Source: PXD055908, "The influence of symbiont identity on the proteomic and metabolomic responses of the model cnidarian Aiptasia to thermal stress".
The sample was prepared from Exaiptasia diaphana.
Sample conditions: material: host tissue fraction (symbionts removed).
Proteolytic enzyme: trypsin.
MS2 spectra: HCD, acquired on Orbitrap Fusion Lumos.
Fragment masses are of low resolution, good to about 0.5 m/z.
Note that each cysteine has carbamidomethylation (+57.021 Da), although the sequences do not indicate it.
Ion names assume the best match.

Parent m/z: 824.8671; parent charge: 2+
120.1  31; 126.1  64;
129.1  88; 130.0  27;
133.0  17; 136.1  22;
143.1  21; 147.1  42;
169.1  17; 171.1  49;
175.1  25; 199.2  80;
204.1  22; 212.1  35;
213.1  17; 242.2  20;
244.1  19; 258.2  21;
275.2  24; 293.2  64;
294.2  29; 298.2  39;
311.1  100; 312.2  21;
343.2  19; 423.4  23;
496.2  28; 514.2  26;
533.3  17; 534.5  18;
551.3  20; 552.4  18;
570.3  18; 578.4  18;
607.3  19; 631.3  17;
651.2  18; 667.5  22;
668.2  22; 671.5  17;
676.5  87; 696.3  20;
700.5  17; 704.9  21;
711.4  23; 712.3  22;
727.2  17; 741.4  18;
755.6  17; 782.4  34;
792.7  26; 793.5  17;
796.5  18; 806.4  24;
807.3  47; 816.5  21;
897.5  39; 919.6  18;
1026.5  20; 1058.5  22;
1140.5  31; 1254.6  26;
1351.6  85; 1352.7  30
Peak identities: 120.1 = F immonium; 129.1 = y1-H2O; 147.1 = y1; 171.1 = a2; 199.2 = b2; 294.2 = y2; 298.2 = b3; 423.4 = y3; 533.3 = y4-H2O; 551.3 = y4; 676.5 = y11^2+; 711.4 = y5; 782.4 = y6; 897.5 = y7; 1026.5 = y8; 1140.5 = y9; 1254.6 = y10; 1351.6 = y11; 1352.7 = y11 M+1
First choice: TPVPNNEDACQEFK (confidence 0.99)
Share of listed intensity explained: 41%; Cleavages seen: 12 of 13; From protein: Protein DD3-3 (A0A913YGJ4); Species: Exaiptasia diaphana; Observed mass: 1647.720 Da; Order not fixed by the main ion series: T1-P2